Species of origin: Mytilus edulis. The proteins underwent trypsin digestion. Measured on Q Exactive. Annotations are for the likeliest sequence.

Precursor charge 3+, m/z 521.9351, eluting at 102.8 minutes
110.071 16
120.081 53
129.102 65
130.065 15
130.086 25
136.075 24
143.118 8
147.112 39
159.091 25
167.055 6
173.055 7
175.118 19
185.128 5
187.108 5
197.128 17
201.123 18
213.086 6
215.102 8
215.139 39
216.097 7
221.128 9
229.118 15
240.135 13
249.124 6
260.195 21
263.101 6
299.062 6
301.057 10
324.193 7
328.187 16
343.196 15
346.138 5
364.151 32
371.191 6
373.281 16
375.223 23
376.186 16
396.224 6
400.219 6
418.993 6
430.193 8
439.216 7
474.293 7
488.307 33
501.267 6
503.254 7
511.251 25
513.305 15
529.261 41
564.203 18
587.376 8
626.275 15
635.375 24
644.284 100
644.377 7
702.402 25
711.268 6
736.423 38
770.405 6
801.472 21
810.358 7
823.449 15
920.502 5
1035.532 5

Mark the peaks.
147.112 is y1; 260.195 is y2; 373.281 is y3; 488.307 is y4; 635.375 is y5; 736.423 is y6; 823.449 is y7; 920.502 is y8; 1035.532 is y9; 173.055 is b2; 430.193 is b4; 529.261 is b5; 644.284 is b6; 129.102 is y1-H2O; 130.086 is y1-NH3; 511.251 is b5-H2O; 626.275 is b6-H2O; 810.358 is b8-H2O; 501.267 is a5; 187.108 is int. VD-CO; 201.123 is int. DL-CO; 213.086 is int. DP; 215.102 is int. VD; 221.128 is int. TF-CO; 229.118 is int. DL; 249.124 is int. TF; 263.101 is int. FD; 343.196 is int. KVD; 346.138 is int. TFD-H2O; 364.151 is int. TFD; 376.186 is int. FDL; 120.081 is imm. F

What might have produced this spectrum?
DGEKVDPSTFDLLK [confident, 99%]
Likely interfering peptide: EIVDLVLDK (2+), giving 375.223 is y3; 474.293 is y4; 587.376 is y5; 702.402 is y6; 801.472 is y7